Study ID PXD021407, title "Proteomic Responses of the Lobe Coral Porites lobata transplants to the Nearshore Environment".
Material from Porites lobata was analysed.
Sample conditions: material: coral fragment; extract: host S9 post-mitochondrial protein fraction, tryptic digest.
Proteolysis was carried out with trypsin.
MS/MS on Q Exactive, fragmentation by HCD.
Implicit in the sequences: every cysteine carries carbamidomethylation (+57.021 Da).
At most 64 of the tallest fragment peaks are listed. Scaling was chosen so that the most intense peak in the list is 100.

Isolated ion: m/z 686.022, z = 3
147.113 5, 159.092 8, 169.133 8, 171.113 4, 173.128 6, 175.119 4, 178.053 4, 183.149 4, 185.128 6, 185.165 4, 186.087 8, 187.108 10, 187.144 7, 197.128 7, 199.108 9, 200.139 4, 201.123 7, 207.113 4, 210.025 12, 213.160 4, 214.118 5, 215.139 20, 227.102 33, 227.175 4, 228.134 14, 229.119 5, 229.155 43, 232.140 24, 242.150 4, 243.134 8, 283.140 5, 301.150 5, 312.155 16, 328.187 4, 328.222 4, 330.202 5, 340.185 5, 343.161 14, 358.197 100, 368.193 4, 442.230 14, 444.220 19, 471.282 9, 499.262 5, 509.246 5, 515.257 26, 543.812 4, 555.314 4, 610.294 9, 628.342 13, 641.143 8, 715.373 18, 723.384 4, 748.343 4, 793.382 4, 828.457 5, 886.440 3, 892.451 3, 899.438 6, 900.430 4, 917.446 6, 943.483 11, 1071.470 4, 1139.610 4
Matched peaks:
y1 175.119
y2 232.140
y4 444.220
y5 515.257
y6 628.342
y7 715.373
y8 828.457
y9 943.483
y11 1139.610
b2 186.087
b9 917.446
b9-H2O 899.438
internal PVD 312.155
internal VDL 328.187
Likeliest peptide: GQGQGQLTFPVDLSIAPDGR
Chance of being right: 99%
PTMs: none
Elemental formula: C89H142N26O30
Monoisotopic mass: 2055.0385 Da
Share of listed intensity explained: 25%
Bond coverage: 10 of 19
Measured neutral mass: 2055.044 Da
Order not fixed by the main ion series: G1-Q2, G3-F9, P10-V11, P17-D18